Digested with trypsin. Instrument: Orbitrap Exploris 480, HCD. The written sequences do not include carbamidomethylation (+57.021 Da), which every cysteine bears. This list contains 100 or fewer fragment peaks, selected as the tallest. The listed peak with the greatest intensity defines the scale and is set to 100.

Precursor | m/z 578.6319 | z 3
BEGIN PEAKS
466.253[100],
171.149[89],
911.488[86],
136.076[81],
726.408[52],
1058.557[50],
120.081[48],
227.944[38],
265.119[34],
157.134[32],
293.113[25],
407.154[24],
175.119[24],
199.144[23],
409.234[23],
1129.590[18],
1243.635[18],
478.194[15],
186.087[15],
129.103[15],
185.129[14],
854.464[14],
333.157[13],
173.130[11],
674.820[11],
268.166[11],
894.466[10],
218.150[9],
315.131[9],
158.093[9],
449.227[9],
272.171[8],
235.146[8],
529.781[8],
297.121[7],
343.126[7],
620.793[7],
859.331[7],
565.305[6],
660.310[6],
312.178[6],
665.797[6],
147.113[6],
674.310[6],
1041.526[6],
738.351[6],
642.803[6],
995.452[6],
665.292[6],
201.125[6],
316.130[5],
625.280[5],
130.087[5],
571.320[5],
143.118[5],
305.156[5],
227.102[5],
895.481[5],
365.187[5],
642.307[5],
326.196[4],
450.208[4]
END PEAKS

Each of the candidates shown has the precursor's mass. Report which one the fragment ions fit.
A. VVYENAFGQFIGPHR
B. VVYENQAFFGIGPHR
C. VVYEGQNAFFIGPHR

Answer: A

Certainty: very strong
Fragment matches: 466.253: y4, 171.149: a2, 911.488: y8, 136.076: Y immonium, 726.408: y6, 1058.557: y9, 120.081: F immonium, 265.119: int YE-CO, 293.113: int YE, 407.154: int YEN, 175.119: y1, 199.144: b2, 409.234: y3, 1129.590: y10, 1243.635: y11, 478.194: int YENA, 186.087: int NA, 854.464: y7, 333.157: int NAF, 268.166: int IGP, 894.466: y8-NH3, 315.131: int ENA, 158.093: y1-NH3, 449.227: y4-NH3, 529.781: y9^2, 297.121: int ENA-H2O, 565.305: y10^2, 312.178: y2, 1041.526: y9-NH3